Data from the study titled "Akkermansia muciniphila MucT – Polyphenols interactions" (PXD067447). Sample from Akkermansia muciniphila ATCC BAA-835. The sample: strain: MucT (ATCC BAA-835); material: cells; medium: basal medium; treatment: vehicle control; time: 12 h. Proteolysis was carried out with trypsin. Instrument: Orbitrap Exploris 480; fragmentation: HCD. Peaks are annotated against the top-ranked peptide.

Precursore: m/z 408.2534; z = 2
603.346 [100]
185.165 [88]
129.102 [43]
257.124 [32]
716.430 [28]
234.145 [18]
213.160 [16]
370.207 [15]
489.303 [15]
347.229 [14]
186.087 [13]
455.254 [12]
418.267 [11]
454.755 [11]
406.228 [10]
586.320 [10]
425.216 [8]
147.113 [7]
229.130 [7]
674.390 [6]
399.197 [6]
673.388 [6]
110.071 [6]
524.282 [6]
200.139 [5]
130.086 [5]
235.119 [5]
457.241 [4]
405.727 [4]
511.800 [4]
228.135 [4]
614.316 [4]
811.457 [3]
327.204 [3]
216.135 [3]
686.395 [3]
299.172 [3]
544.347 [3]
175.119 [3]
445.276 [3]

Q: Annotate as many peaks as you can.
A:
y1 147.113
y2 234.145
y3 347.229
y4 418.267
y5 489.303
y6 603.346
y7 716.430
b2 213.160
b3 327.204
y1-H2O 129.102
y1-NH3 130.086
y2-H2O 216.135
y6-NH3 586.320
a2 185.165
internal-NA 186.087
internal-IN-CO 200.139
internal-IN 228.135
internal-NAA 257.124
internal-INA 299.172
internal-INAA 370.207

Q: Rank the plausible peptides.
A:
1) VINAAISK, firm

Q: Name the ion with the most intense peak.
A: What appears at m/z 603.346 is y6, namely the last 6 residues (NAAISK), charge 1+.